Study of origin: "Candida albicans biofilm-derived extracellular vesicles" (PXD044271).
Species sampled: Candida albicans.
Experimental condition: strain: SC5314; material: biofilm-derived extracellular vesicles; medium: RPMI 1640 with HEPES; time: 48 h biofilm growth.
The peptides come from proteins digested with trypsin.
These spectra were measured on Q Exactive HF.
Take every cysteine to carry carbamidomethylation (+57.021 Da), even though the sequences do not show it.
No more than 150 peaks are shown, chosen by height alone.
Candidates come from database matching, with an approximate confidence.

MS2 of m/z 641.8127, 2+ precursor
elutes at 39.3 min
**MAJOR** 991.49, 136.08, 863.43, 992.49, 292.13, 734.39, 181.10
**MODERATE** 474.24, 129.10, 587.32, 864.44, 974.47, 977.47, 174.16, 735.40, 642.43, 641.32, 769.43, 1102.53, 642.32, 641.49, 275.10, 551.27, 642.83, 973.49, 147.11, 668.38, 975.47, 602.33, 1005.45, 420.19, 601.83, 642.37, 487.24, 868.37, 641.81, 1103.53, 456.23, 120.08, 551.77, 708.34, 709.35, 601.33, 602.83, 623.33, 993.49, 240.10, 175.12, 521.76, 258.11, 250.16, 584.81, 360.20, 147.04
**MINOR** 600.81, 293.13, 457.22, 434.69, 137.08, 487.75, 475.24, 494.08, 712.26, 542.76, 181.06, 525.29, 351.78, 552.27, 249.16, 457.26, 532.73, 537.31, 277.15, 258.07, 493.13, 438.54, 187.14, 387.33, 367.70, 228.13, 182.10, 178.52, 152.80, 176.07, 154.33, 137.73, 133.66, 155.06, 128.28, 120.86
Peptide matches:
1) YQQEFINNAR: confident, 99%
PTMs: none | Chemical formula: C56H83N17O18 | Calculated monoisotopic mass: 1281.6102 Da | Explained intensity: 63% | From protein: V-type proton ATPase subunit C (VMA5, Q5A2U9) | Taxon: Candida albicans | Neutral mass: 1281.611 Da
Annotated peaks: 120.08 -> immonium F, 136.08 -> immonium Y, 137.08 -> immonium Y isotope, 175.12 -> y1+, 228.13 -> internal-IN, 240.10 -> internal-QE-H2O, 258.11 -> internal-QE, 275.10 -> b2-NH3+, 292.13 -> b2+, 293.13 -> b2+ isotope, 360.20 -> y3+, 367.70 -> y6++, 420.19 -> b3+, 456.23 -> y4-H2O+, 457.22 -> y4-NH3+, 474.24 -> y4+, 475.24 -> y4+ isotope, 487.24 -> y8-H2O++, 487.75 -> y8-H2O++ isotope, 551.27 -> y9-H2O++, 551.77 -> y9-H2O++ isotope, 552.27 -> y9-H2O++ 2nd isotope, 587.32 -> y5+, 641.81 -> precursor++, 734.39 -> y6+, 735.40 -> y6+ isotope, 863.43 -> y7+, 864.44 -> y7+ isotope, 973.49 -> y8-H2O+, 974.47 -> y8-NH3+, 975.47 -> y8-NH3+ isotope, 991.49 -> y8+, 992.49 -> y8+ isotope, 993.49 -> y8+ 2nd isotope, 1102.53 -> y9-NH3+, 1103.53 -> y9-NH3+ isotope